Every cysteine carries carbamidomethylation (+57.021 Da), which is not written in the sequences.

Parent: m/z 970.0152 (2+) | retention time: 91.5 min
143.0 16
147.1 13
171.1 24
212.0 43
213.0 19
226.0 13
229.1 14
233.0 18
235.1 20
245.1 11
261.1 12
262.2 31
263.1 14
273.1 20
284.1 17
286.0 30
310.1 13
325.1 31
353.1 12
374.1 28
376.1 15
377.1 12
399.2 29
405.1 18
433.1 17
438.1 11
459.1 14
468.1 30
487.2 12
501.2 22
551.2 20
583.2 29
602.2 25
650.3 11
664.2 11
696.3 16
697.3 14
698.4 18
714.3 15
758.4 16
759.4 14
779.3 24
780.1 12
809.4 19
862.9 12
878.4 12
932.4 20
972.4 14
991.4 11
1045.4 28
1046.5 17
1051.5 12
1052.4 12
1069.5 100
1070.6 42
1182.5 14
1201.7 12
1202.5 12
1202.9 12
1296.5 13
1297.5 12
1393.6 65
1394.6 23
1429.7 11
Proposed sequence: LGLDFPNLPYLIDGTYK
Confidence in the match: 99%
Other possibilities: none found
Mods: none; Molecular formula: C93H139N19O26; Calculated mass: 1938.0139 Da; Matched intensity: 39%; Bonds covered: 14 of 16; Measured neutral mass: 1938.016 Da
Peak assignments: 1069.5: y9 | 1393.6: y12 | 1070.6: y9 isotope | 468.1: y4 | 583.2: y5 | 399.2: b4 | 171.1: b2 | 1394.6: y12 isotope | 809.4: y7 | 284.1: b3 | 696.3: y6 | 143.0: a2 | 1182.5: y10 | 972.4: y8 | 147.1: y1 | 310.1: y2 | 1296.5: y11 | 1051.5: y9-H2O | 1297.5: y11 isotope

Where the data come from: Proteins were cut into peptides with trypsin. The fragments were produced by HCD. Low-resolution MS/MS; allow 0.5 m/z on fragment masses.